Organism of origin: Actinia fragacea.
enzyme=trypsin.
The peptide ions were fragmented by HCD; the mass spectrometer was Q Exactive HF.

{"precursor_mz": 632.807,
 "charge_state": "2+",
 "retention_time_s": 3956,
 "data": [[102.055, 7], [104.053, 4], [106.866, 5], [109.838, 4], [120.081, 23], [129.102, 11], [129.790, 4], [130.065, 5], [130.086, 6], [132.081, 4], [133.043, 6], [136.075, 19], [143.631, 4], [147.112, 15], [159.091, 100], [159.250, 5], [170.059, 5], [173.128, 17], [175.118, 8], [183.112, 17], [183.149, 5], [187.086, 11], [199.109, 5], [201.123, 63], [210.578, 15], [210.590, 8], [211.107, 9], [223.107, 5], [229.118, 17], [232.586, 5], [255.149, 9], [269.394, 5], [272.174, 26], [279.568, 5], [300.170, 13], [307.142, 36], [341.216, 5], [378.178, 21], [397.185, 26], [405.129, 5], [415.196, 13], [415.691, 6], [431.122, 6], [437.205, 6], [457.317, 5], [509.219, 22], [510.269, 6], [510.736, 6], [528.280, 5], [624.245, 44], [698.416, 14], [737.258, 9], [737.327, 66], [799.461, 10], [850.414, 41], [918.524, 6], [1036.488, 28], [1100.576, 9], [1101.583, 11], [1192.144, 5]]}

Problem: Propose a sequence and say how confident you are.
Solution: {"EVWLLDMAC[+57.0215]K": "99%"}

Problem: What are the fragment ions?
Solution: 147.112 (y1+), 307.142 (y2+), 378.178 (y3+), 509.219 (y4+), 624.245 (y5+), 737.327 (y6+), 850.414 (y7+), 1036.488 (y8+), 229.118 (b2+), 415.196 (b3+), 528.280 (b4+), 129.102 (y1-H2O+), 130.086 (y1-NH3+), 211.107 (b2-H2O+), 397.185 (b3-H2O+), 510.269 (b4-H2O+), 102.055 (a1+), 201.123 (a2+), 272.174 (WL-CO internal), 300.170 (WL internal), 104.053 (immonium M), 133.043 (immonium C(cam)), 159.091 (immonium W)

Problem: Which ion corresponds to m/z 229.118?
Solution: Peak at m/z 229.118, assigned b2+: the first 2 residues (EV), charge 1+.